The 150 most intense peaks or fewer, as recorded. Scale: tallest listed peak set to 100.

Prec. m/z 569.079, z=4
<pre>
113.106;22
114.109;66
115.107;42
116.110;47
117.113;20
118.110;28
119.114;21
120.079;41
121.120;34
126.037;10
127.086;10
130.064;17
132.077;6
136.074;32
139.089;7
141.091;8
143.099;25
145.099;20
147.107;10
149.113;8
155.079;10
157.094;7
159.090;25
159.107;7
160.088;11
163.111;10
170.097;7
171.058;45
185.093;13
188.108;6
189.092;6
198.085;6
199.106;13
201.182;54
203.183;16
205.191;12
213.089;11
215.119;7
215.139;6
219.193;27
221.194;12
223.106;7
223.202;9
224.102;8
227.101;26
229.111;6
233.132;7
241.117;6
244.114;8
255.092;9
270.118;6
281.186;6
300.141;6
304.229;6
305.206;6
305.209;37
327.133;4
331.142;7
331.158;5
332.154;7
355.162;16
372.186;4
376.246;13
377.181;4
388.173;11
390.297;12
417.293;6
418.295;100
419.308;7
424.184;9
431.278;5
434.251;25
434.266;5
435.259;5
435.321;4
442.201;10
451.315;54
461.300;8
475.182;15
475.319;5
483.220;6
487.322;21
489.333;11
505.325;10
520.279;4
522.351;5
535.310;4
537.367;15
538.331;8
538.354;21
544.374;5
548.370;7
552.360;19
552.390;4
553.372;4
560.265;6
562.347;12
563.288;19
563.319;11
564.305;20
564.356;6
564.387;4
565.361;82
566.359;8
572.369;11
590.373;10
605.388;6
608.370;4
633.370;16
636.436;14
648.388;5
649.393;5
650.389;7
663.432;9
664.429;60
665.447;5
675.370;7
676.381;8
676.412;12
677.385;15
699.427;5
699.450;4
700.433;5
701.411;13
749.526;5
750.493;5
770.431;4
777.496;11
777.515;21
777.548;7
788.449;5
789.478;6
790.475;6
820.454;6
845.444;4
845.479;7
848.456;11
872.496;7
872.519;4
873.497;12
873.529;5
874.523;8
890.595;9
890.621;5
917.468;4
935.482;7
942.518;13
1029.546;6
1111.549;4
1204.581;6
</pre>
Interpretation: (+304.21)-LFVLLPEQSPGSYSK(+304.21) - confident
Chemical formula: C92[13C]14H169N23[15N]2O29
Monoisotopic mass: 2272.2928 Da
Share of listed intensity explained: 40%
Bond coverage: 11 of 14
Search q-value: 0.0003
Protein match: Ubiquitin carboxyl-terminal hydrolase 47 (Usp47, Q8BY87)
Position in protein: 824-838
Species: Mus musculus
Measured neutral mass: 2272.287 Da
Residues the ladder does not order: P6-Q8, P10-G11
Fragment annotation: reporter ion (113.106), reporter ion (114.109), reporter ion (115.107), reporter ion (116.110), reporter ion (117.113), reporter ion (118.110), reporter ion (119.114), reporter ion (121.120), imm(Y) (136.074), whole tag (305.209), int. PEQ (355.162), a1+ (390.297), b1+ (418.295), y1+ (451.315), a2+ (537.367), y2+ (538.354), b2+ (565.361), a3+ (636.436), b3+ (664.429), y3+ (701.411), y4-H2O+ (770.431), b4+ (777.515), y4+ (788.449), b5+ (890.595), y6+ (942.518), y7+ (1029.546)

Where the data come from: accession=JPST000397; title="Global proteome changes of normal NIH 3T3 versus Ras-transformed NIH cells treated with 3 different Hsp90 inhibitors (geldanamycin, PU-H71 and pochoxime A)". Organism: Mus musculus. Experimental condition: material: cultured fibroblast cells; time: 24 h treatment; medium: DMEM with 10% fetal bovine serum; mixed in run: normal NIH-3T3 and Ras-transformed NIH-3T3 cells treated with vehicle (DMSO), geldanamycin, PU-H71 or pochoxime A. Cleavage enzyme: trypsin. Instrument: TripleTOF 5600.